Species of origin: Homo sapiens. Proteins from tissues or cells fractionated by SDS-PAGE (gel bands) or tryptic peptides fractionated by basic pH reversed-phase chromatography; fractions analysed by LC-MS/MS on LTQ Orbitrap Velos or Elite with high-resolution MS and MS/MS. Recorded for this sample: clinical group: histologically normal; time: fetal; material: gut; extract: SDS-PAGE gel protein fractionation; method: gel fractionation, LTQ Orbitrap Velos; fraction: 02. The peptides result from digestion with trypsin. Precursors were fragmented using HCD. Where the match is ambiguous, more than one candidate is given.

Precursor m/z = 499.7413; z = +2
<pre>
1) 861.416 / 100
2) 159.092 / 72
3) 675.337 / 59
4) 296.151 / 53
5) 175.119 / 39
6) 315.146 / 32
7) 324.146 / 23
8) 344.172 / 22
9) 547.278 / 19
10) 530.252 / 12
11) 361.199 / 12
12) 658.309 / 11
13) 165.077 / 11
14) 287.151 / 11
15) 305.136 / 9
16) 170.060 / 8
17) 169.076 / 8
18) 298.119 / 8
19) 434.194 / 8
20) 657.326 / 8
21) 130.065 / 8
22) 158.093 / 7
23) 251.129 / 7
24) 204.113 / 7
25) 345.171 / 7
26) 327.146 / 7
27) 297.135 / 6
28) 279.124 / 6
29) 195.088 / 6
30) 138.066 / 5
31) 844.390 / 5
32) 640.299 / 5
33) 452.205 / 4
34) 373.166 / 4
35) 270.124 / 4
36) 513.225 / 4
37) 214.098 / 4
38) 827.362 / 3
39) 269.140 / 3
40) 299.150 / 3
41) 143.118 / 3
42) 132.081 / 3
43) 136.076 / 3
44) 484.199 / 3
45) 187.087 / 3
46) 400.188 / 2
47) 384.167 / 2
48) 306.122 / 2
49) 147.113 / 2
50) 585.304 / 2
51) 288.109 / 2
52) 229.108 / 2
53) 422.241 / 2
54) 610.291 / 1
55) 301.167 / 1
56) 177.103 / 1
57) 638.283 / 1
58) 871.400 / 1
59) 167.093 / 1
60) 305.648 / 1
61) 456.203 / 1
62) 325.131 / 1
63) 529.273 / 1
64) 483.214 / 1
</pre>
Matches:
1) HWQWWR [99%]
Molecular formula: C50H59N15O8
Calculated mass: 997.4671 Da
Error: +0.9 ppm
Intensity explained: 76%
Precursor neutral mass: 997.468 Da
Order not shown by the fragments: none
What each peak is:
861.42: y5
159.09: imm(W)
675.34: y4
296.15: a2
175.12: y1
315.15: internal-WQ
324.15: b2
344.17: y2-NH3
547.28: y3
530.25: y3-NH3
361.20: y2
658.31: y4-NH3
287.15: internal-WQ-CO
434.19: b3-H2O
657.33: y4-H2O
158.09: y1-NH3
345.17: internal-WW-CO
844.39: y5-NH3
452.21: b3
373.17: internal-WW
610.29: a4
638.28: b4